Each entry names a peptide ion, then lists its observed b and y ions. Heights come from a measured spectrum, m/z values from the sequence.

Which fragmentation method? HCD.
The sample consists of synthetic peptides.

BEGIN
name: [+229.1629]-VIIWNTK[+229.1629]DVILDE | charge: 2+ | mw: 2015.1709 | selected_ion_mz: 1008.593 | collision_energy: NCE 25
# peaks
329.239 ... 31 (b(1)),
376.171 ... 5 (y(3)),
442.323 ... 30 (b(2)),
489.255 ... 5 (y(4)),
555.407 ... 35 (b(3)),
657.421 ... 12 (b(7)++),
714.934 ... 62 (b(8)++),
741.486 ... 8 (b(4)),
764.469 ... 43 (b(9)++),
821.011 ... 92 (b(10)++),
855.529 ... 5 (b(5)),
877.553 ... 66 (b(11)++),
935.066 ... 100 (b(12)++),
956.577 ... 13 (b(6)),
1161.656 ... 5 (y(8)),
1275.699 ... 7 (y(9)),
1461.779 ... 6 (y(10)),
1574.863 ... 5 (y(11))
END

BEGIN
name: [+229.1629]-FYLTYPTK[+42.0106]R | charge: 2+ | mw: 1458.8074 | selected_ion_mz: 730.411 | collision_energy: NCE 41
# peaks
175.119 ... 100 (y(1)),
345.224 ... 12 (y(2)),
377.239 ... 90 (b(1)),
540.302 ... 71 (b(2)),
543.325 ... 35 (y(4)),
653.386 ... 45 (b(3)),
706.388 ... 14 (y(5)),
754.434 ... 51 (b(4)),
807.436 ... 15 (y(6)),
917.497 ... 9 (b(5)),
920.520 ... 10 (y(7)),
1083.583 ... 6 (y(8))
END

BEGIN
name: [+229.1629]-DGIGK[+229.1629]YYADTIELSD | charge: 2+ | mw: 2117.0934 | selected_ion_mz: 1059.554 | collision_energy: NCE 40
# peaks
134.045 ... 1 (y(1)),
221.077 ... 7 (y(2)),
345.197 ... 18 (b(1)),
402.219 ... 12 (b(2)),
515.303 ... 8 (b(3)),
572.324 ... 5 (b(4)),
628.358 ... 16 (b(7)++),
663.877 ... 9 (b(8)++),
721.390 ... 100 (b(9)++),
771.914 ... 26 (b(10)++),
828.456 ... 8 (b(11)++),
892.977 ... 8 (b(12)++),
929.582 ... 3 (b(5)),
1092.645 ... 3 (b(6)),
1255.709 ... 2 (b(7)),
1441.773 ... 3 (b(9)),
1542.820 ... 1 (b(10))
END

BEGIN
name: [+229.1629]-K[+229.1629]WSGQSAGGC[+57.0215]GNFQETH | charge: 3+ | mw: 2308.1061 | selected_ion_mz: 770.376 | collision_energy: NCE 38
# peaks
156.077 ... 100 (y(1)),
257.124 ... 31 (y(2)),
294.218 ... 4 (b(1)++),
386.167 ... 6 (y(3)),
387.257 ... 4 (b(2)++),
430.773 ... 4 (b(3)++),
459.284 ... 7 (b(4)++),
514.226 ... 1 (y(4)),
523.313 ... 21 (b(5)++),
566.829 ... 23 (b(6)++),
587.428 ... 14 (b(1)),
602.348 ... 23 (b(7)++),
630.859 ... 20 (b(8)++),
659.369 ... 28 (b(9)++),
661.294 ... 2 (y(5)),
739.385 ... 18 (b(10)++),
767.895 ... 21 (b(11)++),
773.507 ... 5 (b(2)),
824.917 ... 52 (b(12)++),
832.358 ... 2 (y(7)),
860.539 ... 4 (b(3)),
898.451 ... 11 (b(13)++),
917.561 ... 3 (b(4)),
962.480 ... 3 (b(14)++),
1027.002 ... 1 (b(15)++),
1045.620 ... 6 (b(5)),
1077.526 ... 1 (b(16)++),
1132.651 ... 6 (b(6)),
1203.689 ... 4 (b(7)),
1260.710 ... 3 (b(8)),
1317.732 ... 2 (b(9))
END